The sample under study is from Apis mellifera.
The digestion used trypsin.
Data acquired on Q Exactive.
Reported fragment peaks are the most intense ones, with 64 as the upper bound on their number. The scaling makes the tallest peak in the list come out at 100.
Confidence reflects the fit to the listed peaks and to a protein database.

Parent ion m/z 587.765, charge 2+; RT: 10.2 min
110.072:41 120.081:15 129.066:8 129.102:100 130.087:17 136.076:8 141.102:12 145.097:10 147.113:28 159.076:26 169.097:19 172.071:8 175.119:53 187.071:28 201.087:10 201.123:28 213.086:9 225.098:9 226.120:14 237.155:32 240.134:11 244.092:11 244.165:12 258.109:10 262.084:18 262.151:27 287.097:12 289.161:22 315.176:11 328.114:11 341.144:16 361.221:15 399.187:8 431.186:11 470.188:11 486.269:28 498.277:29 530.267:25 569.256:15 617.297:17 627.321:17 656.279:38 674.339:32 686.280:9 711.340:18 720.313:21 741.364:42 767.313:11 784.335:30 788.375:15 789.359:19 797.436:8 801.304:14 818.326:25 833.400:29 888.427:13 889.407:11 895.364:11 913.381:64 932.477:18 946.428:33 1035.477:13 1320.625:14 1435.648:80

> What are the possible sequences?
DGNFNEHVSR (very strong, 99%)

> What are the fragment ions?
ion	m/z
immonium H	110.07
immonium F	120.08
y1	175.12
y2	262.15
b3	287.10
y3	361.22
y4	498.28
y5	627.32
y6	741.36
y7	888.43
b8-H2O	895.36
b8	913.38

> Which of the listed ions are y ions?
y1, y2, y3, y4, y5, y6 and y7.

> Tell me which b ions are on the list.
b3 and b8.